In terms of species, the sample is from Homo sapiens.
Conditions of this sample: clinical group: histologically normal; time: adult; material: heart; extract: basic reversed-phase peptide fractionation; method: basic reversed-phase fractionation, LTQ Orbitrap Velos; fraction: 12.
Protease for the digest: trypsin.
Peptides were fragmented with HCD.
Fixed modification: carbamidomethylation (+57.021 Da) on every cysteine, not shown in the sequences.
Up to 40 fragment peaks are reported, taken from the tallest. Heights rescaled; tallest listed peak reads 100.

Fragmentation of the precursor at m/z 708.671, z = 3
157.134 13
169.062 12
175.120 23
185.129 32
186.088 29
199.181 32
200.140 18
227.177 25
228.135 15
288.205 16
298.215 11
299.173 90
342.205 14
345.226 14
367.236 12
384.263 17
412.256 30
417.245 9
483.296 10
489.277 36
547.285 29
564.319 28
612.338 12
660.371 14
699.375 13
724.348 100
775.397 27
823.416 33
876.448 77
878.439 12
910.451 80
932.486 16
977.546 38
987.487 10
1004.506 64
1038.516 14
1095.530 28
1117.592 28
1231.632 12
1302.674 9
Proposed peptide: LLANAECQEGQSVCFEIR
P(correct): 0.99
Mods: only the fixed ones | Elemental formula: C88H142N26O31S2 | Calculated mass: 2122.9776 Da | Matched intensity: 60% | Cleavages seen: 14 of 17
Marked peaks: int LA-CO 157.134, y1+ 175.120, int LA 185.129, int AN 186.088, a2+ 199.181, b2+ 227.177, y2+ 288.205, b3+ 298.215, int LAN 299.173, a4+ 384.263, b4+ 412.256, y3+ 417.245, b5+ 483.296, y4-NH3+ 547.285, y4+ 564.319, b6+ 612.338, y5+ 724.348, y6+ 823.416, y7+ 910.451, y8+ 1038.516, y9+ 1095.530